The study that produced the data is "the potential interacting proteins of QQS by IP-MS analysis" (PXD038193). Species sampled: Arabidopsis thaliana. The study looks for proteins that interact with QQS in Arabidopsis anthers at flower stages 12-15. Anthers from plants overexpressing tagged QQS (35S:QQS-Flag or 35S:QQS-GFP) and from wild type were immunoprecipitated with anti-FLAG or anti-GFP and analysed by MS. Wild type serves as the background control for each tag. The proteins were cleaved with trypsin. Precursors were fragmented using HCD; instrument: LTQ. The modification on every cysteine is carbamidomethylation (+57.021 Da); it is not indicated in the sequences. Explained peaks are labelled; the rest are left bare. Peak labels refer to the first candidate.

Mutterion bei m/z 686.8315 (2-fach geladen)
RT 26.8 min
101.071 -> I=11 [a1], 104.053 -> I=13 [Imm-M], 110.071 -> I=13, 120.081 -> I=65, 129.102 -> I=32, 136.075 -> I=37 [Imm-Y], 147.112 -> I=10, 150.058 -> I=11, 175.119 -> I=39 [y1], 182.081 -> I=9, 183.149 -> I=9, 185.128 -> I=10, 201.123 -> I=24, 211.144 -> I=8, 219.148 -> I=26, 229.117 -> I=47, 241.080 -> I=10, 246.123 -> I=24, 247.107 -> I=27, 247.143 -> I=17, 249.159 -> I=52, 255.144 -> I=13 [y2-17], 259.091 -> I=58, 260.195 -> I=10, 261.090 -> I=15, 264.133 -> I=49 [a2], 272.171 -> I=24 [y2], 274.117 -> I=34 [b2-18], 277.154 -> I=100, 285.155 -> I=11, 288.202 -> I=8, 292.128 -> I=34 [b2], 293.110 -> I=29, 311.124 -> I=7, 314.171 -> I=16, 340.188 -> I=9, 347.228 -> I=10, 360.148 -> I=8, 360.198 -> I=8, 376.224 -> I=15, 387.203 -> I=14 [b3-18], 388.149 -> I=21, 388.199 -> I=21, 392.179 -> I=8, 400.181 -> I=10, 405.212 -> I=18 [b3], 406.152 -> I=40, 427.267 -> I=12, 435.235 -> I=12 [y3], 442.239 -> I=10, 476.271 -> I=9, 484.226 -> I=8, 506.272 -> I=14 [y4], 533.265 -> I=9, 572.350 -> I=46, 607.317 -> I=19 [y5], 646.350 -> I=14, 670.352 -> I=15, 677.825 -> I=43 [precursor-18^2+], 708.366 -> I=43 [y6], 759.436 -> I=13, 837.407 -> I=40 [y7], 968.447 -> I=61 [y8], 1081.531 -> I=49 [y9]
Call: QYIMETTAYPR 99%
Molecular formula: C61H93N15O19S
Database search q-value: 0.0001
Organism: Arabidopsis thaliana
Order not fixed by the main ion series: Q1-Y2